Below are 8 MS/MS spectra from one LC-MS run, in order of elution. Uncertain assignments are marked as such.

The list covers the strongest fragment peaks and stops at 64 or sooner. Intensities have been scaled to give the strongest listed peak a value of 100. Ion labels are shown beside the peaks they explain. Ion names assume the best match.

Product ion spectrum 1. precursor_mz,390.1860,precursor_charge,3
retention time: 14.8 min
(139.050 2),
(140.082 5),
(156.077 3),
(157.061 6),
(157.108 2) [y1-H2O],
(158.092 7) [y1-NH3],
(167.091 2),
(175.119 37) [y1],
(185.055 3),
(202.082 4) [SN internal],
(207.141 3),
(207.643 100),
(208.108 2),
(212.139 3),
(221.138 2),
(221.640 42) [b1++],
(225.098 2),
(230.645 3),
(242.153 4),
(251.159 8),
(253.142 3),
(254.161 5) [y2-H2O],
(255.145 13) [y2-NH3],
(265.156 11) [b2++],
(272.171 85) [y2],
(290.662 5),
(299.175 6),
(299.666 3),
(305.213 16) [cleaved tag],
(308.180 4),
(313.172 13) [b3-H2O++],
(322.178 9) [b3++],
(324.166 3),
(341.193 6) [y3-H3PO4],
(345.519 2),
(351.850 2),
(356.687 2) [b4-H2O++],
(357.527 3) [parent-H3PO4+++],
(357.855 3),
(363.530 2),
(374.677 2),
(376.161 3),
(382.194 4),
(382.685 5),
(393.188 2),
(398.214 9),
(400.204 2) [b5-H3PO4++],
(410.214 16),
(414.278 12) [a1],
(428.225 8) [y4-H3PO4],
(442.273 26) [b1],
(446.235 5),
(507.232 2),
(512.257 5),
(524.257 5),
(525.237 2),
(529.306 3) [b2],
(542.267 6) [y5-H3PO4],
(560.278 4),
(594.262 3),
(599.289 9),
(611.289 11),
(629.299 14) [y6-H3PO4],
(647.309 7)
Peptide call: (+304.21)-HSNSS(+79.97)PR
Posterior probability: 0.70
Alternative assignments: (+304.21)-HS(+79.97)NSSPR (prob. 0.15); (+304.21)-HSNS(+79.97)SPR (prob. 0.15)
Localization is not certain.

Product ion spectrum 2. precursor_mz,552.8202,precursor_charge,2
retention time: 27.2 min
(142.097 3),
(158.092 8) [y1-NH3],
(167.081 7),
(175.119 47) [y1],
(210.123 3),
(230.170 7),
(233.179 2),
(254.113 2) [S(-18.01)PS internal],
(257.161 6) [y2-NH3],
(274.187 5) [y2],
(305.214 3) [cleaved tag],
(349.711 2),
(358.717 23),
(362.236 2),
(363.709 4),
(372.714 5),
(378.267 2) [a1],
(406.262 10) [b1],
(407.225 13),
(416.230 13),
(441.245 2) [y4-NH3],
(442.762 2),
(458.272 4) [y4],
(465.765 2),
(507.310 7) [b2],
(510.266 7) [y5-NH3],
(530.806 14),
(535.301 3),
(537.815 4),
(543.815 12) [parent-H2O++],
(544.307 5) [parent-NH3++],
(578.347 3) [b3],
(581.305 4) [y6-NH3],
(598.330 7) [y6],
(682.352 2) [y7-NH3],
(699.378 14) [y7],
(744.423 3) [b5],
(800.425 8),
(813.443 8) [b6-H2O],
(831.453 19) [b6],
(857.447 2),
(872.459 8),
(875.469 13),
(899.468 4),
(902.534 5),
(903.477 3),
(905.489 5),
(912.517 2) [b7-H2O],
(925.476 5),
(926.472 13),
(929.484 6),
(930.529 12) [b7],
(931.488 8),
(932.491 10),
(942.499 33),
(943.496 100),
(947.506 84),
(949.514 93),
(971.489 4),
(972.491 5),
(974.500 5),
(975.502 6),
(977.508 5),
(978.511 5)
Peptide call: (+304.21)-TTAS(-18.01)PSVR
Posterior probability: 0.90
Alternative assignments: nothing close
Modifications: a TMTpro tag on the N-terminus and dehydration on S4

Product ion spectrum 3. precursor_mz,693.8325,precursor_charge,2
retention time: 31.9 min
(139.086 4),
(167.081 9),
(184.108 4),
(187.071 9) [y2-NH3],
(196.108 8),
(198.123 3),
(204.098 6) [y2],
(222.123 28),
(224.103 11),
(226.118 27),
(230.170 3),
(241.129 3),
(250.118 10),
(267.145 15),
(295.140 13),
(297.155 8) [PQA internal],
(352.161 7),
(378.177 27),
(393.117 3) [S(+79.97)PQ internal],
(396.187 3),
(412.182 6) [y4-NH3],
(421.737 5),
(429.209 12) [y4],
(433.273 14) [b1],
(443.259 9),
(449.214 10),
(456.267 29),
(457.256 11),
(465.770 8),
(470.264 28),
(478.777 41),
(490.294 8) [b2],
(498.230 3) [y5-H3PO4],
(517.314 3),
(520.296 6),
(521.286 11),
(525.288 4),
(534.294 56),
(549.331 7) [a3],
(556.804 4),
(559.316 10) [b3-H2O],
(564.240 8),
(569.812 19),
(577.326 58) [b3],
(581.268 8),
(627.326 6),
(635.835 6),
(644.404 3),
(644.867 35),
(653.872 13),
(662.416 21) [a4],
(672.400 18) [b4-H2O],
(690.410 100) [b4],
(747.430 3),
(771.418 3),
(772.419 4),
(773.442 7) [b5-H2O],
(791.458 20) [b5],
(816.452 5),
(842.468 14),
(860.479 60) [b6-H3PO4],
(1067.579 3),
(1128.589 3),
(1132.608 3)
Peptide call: (+304.21)-QGSITS(+79.97)PQAN
Posterior probability: 0.99
Alternative assignments: nothing close
Modifications: a TMTpro tag on the N-terminus and phosphorylation on S6

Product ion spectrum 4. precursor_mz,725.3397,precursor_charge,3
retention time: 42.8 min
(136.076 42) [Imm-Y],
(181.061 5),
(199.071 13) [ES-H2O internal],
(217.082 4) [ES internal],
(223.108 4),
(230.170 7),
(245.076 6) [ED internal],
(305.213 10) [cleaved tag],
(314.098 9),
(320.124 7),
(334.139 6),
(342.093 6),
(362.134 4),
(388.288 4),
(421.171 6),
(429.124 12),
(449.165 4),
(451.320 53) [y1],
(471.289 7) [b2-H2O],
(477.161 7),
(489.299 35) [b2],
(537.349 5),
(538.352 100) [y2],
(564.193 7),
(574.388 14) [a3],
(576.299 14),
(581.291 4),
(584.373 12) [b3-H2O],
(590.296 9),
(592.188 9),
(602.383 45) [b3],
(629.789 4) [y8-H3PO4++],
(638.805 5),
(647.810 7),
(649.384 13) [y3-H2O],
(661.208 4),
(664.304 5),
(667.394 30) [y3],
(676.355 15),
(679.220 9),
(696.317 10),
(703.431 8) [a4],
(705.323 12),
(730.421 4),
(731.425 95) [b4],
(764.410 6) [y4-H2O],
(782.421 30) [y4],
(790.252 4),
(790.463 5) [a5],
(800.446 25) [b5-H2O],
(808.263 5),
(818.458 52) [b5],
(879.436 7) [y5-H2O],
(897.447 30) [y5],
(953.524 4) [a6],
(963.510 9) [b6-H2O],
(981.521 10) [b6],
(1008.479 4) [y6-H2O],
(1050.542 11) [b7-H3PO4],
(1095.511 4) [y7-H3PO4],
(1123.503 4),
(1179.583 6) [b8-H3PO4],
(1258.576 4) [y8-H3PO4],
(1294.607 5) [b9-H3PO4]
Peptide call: (+304.21)-PSIESYS(+79.97)EDDESK(+304.21)
Posterior probability: 0.99
Alternative assignments: nothing close
Modifications: a TMTpro tag on the N-terminus, phosphorylation on S7 and a TMTpro tag on K13

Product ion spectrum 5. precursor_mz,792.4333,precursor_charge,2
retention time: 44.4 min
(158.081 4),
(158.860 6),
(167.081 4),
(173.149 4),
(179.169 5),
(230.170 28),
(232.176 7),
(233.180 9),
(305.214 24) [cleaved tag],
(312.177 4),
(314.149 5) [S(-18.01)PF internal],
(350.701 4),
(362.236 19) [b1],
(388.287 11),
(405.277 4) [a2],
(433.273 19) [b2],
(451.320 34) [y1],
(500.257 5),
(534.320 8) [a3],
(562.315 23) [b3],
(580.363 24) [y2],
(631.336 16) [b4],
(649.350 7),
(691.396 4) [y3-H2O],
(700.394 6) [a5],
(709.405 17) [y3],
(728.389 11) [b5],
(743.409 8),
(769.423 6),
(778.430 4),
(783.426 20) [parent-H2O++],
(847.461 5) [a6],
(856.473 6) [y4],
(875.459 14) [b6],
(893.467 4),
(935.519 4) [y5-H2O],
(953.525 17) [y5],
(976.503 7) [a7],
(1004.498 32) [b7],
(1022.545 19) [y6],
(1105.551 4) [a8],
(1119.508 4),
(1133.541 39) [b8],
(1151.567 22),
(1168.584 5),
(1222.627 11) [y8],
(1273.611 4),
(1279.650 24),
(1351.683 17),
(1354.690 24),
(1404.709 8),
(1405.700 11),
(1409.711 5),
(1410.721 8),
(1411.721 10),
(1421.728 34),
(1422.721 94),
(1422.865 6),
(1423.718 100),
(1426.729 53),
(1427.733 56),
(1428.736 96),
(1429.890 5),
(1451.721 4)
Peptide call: (+304.21)-GAES(-18.01)PFEEK(+304.21)
Posterior probability: 0.90
Alternative assignments: nothing close
Modifications: a TMTpro tag on the N-terminus, dehydration on S4 and a TMTpro tag on K9

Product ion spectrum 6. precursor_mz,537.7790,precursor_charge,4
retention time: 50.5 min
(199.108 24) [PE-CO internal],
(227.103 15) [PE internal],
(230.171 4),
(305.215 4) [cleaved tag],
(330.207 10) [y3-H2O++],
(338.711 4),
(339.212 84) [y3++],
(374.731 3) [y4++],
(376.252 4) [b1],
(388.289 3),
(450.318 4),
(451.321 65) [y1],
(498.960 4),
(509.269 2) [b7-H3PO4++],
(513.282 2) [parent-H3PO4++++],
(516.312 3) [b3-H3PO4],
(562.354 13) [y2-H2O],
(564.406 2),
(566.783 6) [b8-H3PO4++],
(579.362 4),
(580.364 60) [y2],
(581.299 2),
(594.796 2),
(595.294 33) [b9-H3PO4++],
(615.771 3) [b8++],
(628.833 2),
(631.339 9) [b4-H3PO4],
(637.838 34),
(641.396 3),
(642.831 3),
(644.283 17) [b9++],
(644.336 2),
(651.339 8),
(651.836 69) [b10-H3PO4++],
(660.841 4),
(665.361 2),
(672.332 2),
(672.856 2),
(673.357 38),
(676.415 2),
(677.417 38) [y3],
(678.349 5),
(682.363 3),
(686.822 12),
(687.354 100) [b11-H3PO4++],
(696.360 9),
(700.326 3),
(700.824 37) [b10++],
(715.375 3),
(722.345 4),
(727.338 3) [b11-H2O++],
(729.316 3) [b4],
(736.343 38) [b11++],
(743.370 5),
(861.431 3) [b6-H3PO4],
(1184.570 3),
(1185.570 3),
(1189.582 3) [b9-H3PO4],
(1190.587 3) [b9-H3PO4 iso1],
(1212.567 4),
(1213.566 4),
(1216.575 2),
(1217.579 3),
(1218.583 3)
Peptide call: (+304.21)-AAS(+79.97)DTERDGLAPEK(+304.21)
Posterior probability: 0.90
Alternative assignments: nothing close
Modifications: a TMTpro tag on the N-terminus, phosphorylation on S3 and a TMTpro tag on K14

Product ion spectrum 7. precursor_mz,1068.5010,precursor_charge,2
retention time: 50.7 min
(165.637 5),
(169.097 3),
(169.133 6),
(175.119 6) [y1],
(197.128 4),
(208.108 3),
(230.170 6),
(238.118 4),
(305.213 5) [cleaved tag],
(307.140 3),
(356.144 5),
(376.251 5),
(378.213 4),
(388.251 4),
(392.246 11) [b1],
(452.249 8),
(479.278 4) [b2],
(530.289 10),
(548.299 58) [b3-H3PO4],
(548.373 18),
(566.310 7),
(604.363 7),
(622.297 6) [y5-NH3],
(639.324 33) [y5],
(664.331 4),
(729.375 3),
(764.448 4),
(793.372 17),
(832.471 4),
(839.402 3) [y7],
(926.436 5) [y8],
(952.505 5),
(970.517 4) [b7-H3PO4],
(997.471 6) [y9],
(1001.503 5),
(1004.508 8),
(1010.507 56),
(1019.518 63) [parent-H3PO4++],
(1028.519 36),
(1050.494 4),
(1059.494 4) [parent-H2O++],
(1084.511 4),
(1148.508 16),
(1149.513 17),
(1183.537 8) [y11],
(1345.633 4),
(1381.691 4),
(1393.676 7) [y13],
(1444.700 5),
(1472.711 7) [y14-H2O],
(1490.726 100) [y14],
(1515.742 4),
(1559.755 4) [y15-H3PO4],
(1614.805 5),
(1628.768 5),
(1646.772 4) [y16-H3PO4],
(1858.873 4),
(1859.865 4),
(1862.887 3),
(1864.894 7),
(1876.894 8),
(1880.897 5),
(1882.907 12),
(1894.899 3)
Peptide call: (+304.21)-SSS(+79.97)PPIDAASAEPYGFR
Posterior probability: 0.99
Alternative assignments: nothing close
Modifications: a TMTpro tag on the N-terminus and phosphorylation on S3

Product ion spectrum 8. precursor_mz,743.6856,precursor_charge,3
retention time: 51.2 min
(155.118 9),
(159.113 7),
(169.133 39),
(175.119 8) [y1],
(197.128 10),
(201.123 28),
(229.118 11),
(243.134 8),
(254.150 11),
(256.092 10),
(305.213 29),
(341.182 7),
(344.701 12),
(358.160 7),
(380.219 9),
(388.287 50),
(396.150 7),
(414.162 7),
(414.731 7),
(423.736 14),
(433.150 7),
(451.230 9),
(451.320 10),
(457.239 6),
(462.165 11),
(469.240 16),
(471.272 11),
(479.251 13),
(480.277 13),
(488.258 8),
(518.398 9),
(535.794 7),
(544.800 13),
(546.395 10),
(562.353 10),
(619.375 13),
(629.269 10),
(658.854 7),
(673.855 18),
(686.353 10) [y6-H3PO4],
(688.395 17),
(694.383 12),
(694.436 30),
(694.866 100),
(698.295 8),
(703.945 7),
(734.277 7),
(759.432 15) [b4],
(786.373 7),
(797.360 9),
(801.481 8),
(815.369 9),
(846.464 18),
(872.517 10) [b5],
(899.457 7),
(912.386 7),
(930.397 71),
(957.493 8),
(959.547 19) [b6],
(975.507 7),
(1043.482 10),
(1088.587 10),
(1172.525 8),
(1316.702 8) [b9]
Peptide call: (+304.21)-DLEPLSDLEEGLEET(+79.97)R
Posterior probability: 0.65
Alternative assignments: something else (prob. 0.35)

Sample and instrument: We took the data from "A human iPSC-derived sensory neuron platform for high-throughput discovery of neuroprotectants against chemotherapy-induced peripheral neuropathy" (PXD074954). The sample originates from Homo sapiens. SDS lysis, reduction/alkylation, methanol/chloroform precipitation, Lys-C/trypsin digestion, Fe-NTA phosphopeptide enrichment, TMTpro 18plex labelling, high-pH reversed-phase fractionation into 24 fractions, LC-MS/MS on Orbitrap Ascend. Conditions of this sample: run type: fraction series; extract: Fe-NTA phosphopeptide enrichment; fraction: 9. Enzymatic digestion was performed using trypsin. These are HCD spectra acquired on Orbitrap Ascend.